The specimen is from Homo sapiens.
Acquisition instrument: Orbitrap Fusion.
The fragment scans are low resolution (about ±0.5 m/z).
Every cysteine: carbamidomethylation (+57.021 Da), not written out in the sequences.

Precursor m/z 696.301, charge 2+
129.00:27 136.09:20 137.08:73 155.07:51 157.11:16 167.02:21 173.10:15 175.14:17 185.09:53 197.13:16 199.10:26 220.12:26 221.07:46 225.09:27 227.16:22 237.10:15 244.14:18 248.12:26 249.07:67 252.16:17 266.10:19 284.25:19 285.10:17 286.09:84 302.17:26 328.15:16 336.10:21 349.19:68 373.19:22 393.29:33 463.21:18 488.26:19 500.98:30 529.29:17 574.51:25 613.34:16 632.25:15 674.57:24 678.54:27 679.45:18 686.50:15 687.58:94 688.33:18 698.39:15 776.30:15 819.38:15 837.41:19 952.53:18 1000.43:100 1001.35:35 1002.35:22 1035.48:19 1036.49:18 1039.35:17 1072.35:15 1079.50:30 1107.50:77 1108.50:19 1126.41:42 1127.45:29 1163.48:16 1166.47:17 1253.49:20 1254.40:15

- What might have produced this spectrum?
  QHSSDSFDDAFK[Label:13C(6)15N(2)]
ID confidence: secure, 99%

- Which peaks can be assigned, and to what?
  y(1)-H2O: 137.08
y(1): 155.07
b(2)-H2O: 248.12
b(2)-NH3: 249.07
b(2): 266.10
y(2)-H2O: 284.25
y(2): 302.17
b(3)-NH3: 336.10
y(3): 373.19
y(4): 488.26
y(11) 2+: 632.25
prec-H2O 2+: 687.58
y(7)-H2O: 819.38
y(7): 837.41
y(8): 952.53
y(9): 1039.35
b(10)-H2O: 1072.35
y(10): 1126.41
y(10) iso1: 1127.45

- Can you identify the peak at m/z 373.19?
  m/z 373.19 is y(3): the last 3 residues (AFK), charge 1+.

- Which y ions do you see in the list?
  y1, y2, y3, y4, y7, y8, y9, y10 and y11.

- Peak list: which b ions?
  b2.

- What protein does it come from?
  Cap-specific mRNA (nucleoside-2'-O-)-methyltransferase 1 (CMTR1, Q8N1G2), residues 61 to 72.